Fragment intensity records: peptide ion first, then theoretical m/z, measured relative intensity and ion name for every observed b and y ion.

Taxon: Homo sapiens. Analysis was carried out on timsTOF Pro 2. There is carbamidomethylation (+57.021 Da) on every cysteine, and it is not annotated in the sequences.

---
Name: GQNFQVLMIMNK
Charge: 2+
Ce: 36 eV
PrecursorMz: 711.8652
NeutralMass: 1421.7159
x: [261.156,300.130,392.196,447.199,505.280,575.257,636.321,674.326,749.405,787.410,848.473,918.450,976.532,1031.534,1123.600,1237.643,1365.702]
i: [81,62,100,81,70,53,81,64,67,37,59,19,31,37,68,19,8]
label: ["y2","b3","y3","b4","y4","b5","y5","b6","y6","b7","y7","b8","y8","b9","y9","y10","y11"]

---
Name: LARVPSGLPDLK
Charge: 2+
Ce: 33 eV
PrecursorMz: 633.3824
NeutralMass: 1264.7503
x: [260.197,341.230,375.224,472.277,537.351,585.361,624.383,642.382,681.404,729.414,794.488,826.467,891.541,1006.568,1119.652]
i: [48,28,38,69,21,6,27,25,35,32,100,23,31,36,15]
label: ["y2","b3","y3","y4","b5","y5","b6","y6","b7","y7","b8","y8","b9","b10","b11"]

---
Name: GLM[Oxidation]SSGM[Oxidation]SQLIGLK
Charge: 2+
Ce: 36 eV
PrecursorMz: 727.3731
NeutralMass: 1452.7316
x: [317.218,318.148,492.212,543.386,671.445,696.269,758.477,962.534,1024.444,1049.566,1136.598,1137.528,1194.549,1283.633]
i: [100,44,61,54,43,68,31,75,22,92,50,41,41,32]
label: ["y3","b3","b5","y5","y6","b7","y7","y9","b10","y10","y11","b11","b12","y12"]

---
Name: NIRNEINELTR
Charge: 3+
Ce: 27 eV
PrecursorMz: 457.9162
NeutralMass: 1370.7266
x: [276.167,384.235,389.251,498.278,518.293,572.807,599.315,627.321,632.336,740.405,745.420,854.448,988.506]
i: [53,15,39,57,82,40,35,94,100,51,5,29,19]
label: ["y2","b3","y3","b4","y4","y9^2","b10^2","b5","y5","b6","y6","b7","y8"]

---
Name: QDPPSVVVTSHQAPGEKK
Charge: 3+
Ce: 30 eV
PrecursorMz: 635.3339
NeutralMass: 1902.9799
x: [244.093,275.208,379.214,461.272,491.259,541.783,558.325,591.317,629.362,640.852,690.386,723.367,733.902,750.876,757.420,782.428,815.397,822.436,830.954,879.444,888.468,894.479,1082.559,1181.627,1280.696]
i: [16,16,14,27,20,21,16,17,11,12,48,16,35,8,21,54,14,12,100,9,22,7,5,15,2]
label: ["b2","y2","y7^2","y4","y9^2","y10^2","y5","y11^2","y6","y12^2","y13^2","b7","y14^2","b15^2","y7","y15^2","b16^2","b8","y16^2","b17^2","y17^2","y8","y10","y11","y12"]

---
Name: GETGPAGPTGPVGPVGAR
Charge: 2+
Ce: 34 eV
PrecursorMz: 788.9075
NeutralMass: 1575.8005
x: [499.299,513.230,556.320,570.252,667.305,752.441,768.352,809.463,825.374,910.510,1007.563,1021.495,1064.585,1135.622,1175.569,1232.675,1274.638]
i: [39,50,57,39,40,81,37,100,39,24,55,37,43,36,30,19,34]
label: ["y5","b6","y6","b7","b8","y8","b9","y9","b10","y10","y11","b12","y12","y13","b14","y14","b15"]

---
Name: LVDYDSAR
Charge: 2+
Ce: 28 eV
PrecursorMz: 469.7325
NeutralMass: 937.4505
x: [333.188,448.215,611.278,693.309,726.305,825.374]
i: [23,30,44,19,100,42]
label: ["y3","y4","y5","b6","y6","y7"]

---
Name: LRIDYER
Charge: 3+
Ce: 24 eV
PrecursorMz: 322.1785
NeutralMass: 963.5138
x: [270.192,304.162,383.277,426.222,467.225,498.303,582.252,661.367,695.336]
i: [100,55,54,64,85,62,39,60,16]
label: ["b2","y2","b3","y6^2","y3","b4","y4","b5","y5"]

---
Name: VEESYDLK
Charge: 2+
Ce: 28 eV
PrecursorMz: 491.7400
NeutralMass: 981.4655
x: [260.197,375.224,538.287,625.319,723.283,754.362,883.404]
i: [31,22,20,34,12,71,100]
label: ["y2","y3","y4","y5","b6","y6","y7"]

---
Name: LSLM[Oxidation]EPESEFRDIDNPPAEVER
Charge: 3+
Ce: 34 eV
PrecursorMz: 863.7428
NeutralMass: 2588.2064
x: [399.211,403.230,461.243,513.746,590.285,668.316,687.338,700.362,725.830,779.386,782.372,797.415,839.885,887.424,896.907,903.413,911.458,945.433,951.945,1000.471,1026.485,1064.993,1138.510,1179.524,1195.052,1238.568]
i: [100,23,33,27,44,32,43,29,42,29,36,16,41,30,22,11,30,10,33,57,26,31,44,33,22,26]
label: ["y7^2","y3","b4","y9^2","b5","b11^2","b6","y6","b12^2","y13^2","b13^2","y7","b14^2","y15^2","b15^2","b8","y8","b16^2","y16^2","y17^2","y9","y18^2","y19^2","b10","y20^2","y21^2"]

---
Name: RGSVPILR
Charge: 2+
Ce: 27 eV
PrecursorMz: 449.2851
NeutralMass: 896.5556
x: [301.162,400.230,497.283,498.340,597.408,610.367,684.440,723.451,741.462]
i: [55,100,61,69,77,92,81,52,61]
label: ["b3","b4","b5","y4","y5","b6","y6","b7","y7"]

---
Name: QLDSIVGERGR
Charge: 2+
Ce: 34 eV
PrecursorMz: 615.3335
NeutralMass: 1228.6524
x: [357.177,388.242,444.209,574.306,656.361,673.374,873.490,988.517]
i: [95,93,57,53,49,100,54,46]
label: ["b3","y3","b4","y5","b6","y6","y8","y9"]

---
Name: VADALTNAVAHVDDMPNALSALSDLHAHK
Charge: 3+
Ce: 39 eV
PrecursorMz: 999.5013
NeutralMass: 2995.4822
x: [286.140,357.177,492.268,571.309,605.352,631.846,720.379,737.394,802.914,807.411,855.457,903.428,920.495,1003.486,1036.005,1078.564,1095.547,1121.058,1156.576,1191.648,1264.122,1392.675]
i: [30,64,38,49,23,37,18,64,77,50,10,65,41,48,27,100,55,34,27,26,78,21]
label: ["b3","b4","y4","b6","y5","y12^2","y6","y14^2","y15^2","y7","b9","b18^2","y8","b20^2","y19^2","y10","b22^2","y21^2","y22^2","y11","y24^2","b14"]